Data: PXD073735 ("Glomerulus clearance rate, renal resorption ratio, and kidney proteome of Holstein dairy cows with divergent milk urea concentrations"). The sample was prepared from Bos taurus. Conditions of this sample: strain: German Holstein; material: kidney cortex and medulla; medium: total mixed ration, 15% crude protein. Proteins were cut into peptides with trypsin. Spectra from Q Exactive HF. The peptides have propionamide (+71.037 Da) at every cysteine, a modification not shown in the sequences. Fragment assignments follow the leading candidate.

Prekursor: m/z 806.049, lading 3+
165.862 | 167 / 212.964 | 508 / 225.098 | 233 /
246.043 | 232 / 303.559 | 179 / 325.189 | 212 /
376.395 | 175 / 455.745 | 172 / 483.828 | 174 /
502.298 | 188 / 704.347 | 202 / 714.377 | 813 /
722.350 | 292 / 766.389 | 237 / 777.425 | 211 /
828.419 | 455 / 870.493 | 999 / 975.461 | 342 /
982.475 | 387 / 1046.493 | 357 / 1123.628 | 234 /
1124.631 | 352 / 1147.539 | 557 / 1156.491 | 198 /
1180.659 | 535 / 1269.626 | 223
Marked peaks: 502.298 y4 | 714.377 y6 | 828.419 y7 | 975.461 y8 | 1046.493 y9 | 1147.539 y10 | 225.098 b2 | 766.389 b7
Shortlist:
  SHNSQLVTDCITAM[+15.9949]NPDDVLR (prob. 99%)
Modifications: oxidation on M14
Explained intensity: 37%
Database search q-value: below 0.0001
Protein: 3'(2'),5'-bisphosphate nucleotidase 1 (BPNT1, Q3ZCK3)
Organism: Bos taurus